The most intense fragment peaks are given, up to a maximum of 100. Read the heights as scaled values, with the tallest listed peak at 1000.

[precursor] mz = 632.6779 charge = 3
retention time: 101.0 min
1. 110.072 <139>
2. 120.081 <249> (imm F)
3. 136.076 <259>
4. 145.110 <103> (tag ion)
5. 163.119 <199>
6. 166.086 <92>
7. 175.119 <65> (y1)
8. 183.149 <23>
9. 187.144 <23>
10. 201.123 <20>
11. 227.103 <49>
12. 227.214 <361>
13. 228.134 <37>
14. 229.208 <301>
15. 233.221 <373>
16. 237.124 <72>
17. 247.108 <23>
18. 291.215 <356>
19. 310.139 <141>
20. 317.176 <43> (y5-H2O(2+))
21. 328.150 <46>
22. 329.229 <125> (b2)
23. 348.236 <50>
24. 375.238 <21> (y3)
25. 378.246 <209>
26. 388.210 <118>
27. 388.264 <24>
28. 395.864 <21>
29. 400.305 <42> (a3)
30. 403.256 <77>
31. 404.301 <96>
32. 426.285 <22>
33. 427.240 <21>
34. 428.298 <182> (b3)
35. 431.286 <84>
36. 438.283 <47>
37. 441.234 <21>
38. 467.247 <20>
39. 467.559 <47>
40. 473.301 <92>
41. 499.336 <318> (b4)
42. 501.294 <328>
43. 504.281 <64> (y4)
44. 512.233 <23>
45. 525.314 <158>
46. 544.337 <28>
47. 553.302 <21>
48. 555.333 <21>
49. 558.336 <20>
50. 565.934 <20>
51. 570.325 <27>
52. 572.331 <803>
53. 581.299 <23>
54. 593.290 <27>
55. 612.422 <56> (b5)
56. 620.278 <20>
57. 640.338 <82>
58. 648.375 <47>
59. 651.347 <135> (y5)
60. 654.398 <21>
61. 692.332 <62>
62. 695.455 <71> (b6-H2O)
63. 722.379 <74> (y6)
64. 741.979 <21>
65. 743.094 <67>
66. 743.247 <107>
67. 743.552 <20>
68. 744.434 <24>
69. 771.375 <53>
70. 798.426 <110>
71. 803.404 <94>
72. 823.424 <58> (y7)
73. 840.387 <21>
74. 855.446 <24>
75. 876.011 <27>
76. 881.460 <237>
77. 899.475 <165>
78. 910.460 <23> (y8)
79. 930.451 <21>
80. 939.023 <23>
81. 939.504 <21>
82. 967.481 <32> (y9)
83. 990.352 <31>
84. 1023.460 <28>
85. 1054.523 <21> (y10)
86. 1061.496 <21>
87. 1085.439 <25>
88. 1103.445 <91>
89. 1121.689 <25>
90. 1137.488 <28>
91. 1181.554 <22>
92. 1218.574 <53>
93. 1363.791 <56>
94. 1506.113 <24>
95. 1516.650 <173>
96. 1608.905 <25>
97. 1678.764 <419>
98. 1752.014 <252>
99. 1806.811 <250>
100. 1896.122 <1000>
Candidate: (itraq4)-AIVALTESGSTAFEISR
Reliability: 99%
Mods: an iTRAQ 4-plex tag on the N-terminus
Chemical formula: C80[13C]3H138N21[15N]O28
Error: -0.2 ppm
Explained intensity: 16%
Precursor neutral mass: 1895.012 Da

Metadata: The sample was sourced from Neisseria gonorrhoeae. Conditions of this sample: material: cells; medium: GC agar; time: 20 h growth; extract: whole-cell lysate, tryptic peptides; itraq channels: reference strain ATCC 49226 (114) and three cephalosporin-resistant clinical isolates (115, 116, 117). Protein digestion was performed with trypsin. Instrument used: Q Exactive.